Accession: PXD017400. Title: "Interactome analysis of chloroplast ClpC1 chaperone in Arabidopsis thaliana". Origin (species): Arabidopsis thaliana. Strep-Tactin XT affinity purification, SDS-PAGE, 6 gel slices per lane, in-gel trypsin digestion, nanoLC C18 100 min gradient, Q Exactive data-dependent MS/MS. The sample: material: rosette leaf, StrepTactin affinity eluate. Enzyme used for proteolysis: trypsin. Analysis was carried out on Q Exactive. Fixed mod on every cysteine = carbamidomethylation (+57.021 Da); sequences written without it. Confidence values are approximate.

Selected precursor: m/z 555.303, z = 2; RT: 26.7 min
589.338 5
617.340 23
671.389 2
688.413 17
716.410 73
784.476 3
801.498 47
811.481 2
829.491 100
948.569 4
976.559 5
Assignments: 617.340 b5; 688.413 a6; 716.410 b6; 801.498 a7; 811.481 b7-H2O; 829.491 b7; 948.569 a8; 976.559 b8
Peptide: RPYTVVLFD
Match confidence: 0.99
Close rivals: -
Modified residues: none | Calculated mass: 1108.5917 Da | Intensity explained: 97% | Cleavages seen: 4 of 8 | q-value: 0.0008 | Source protein: Chaperone protein ClpC1, chloroplastic (CLPC1, Q9FI56) | Taxon: Arabidopsis thaliana | Observed mass: 1108.591 Da | Peptide ends: one end was not made by the enzyme